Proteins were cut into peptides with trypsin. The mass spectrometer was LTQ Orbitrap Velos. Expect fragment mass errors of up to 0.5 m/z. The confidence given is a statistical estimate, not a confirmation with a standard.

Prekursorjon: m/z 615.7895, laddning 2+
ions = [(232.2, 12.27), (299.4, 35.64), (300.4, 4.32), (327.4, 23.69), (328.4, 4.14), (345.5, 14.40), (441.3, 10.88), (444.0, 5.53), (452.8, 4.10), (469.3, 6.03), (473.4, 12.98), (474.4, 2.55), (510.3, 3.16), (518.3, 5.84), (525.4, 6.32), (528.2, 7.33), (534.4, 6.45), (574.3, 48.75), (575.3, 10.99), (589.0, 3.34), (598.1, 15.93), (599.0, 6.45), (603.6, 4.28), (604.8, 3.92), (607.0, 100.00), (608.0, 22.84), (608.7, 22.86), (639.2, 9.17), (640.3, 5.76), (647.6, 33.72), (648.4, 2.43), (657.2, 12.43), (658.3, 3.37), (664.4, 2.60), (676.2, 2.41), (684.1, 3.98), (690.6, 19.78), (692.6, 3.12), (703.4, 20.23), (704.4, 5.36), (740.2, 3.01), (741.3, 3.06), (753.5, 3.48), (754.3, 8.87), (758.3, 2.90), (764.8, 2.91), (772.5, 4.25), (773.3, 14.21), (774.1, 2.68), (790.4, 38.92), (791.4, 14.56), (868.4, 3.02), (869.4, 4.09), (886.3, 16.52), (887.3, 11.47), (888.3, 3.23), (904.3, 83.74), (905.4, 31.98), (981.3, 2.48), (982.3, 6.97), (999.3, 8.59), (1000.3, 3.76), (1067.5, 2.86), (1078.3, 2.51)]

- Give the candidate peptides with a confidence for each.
  YYNSETQLGR (0.99)

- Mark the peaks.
  y2 232.2 | y3 345.5 | y4 473.4 | y5 574.3 | y6 703.4 | y7 790.4 | y8 904.3 | y8²⁺ 452.8 | y9 1067.5 | y9²⁺ 534.4 | b3 441.3 | b4 528.2 | b5 657.2 | b6 758.3 | b7 886.3 | b8 999.3 | y7-H2O 772.5 | y7-NH3 773.3 | b4-H2O 510.3 | b5-H2O 639.2 | b6-H2O 740.2 | b6-NH3 741.3 | b7-H2O 868.4 | b7-NH3 869.4 | b8-H2O 981.3 | b8-NH3 982.3 | parent-H2O²⁺ 607.0 | y4 isotope 474.4 | y5 isotope 575.3 | b5 isotope 658.3 | y6 isotope 704.4 | y7-NH3 isotope 774.1 | y7 isotope 791.4 | b7 isotope 887.3 | y8 isotope 905.4 | b8 isotope 1000.3

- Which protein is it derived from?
  Uncharacterized protein (BEMITA_LOCUS9718, A0A9P0AHY1), residues 14 to 23.

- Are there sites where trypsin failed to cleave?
  Missed sites: 0.